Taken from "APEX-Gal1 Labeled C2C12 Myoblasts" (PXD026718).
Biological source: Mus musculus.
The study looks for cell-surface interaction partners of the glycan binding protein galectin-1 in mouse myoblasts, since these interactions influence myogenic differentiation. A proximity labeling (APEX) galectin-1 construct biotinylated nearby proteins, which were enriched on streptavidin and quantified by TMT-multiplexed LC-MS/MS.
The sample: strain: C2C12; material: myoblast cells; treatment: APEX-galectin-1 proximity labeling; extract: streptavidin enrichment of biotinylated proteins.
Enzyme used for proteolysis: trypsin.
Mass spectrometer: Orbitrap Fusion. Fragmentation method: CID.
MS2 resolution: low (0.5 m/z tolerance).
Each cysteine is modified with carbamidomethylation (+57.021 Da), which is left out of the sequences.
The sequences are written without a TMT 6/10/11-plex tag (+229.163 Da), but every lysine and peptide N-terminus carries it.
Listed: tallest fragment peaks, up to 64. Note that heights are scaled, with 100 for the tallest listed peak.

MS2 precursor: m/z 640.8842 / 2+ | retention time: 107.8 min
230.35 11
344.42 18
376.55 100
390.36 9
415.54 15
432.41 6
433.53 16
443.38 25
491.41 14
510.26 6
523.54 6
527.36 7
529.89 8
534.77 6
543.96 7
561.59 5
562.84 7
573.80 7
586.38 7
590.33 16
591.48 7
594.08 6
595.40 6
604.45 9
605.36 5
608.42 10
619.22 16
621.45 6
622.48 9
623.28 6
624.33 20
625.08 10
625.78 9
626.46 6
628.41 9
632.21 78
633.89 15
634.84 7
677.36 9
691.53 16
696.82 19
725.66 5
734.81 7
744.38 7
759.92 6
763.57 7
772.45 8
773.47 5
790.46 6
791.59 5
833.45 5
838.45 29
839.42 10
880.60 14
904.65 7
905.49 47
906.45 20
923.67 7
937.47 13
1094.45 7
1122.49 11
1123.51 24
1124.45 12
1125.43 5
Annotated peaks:
y1	376.55
y2	491.41
y3	604.45
y4	691.53
y5	838.45
y6	937.47
b1	344.42
b2	443.38
b3	590.33
b4	677.36
b5	790.46
b6	905.49
y3-H2O	586.38
b5-H2O	772.45
a2	415.54
precursor-H2O 2+	632.21
b3 13C	591.48
y5 13C	839.42
b6 13C	906.45
Proposed sequence: NVFSIDK
Certainty: 98%
Modifications: only the fixed ones; Formula: C53[13C]8H99N11[15N]2O16; Theoretical neutral mass: 1279.7542 Da; Precursor mass error: -0.3 ppm; Share of listed intensity explained: 53%; Taxon: Mus musculus; Order not fixed by the main ion series: none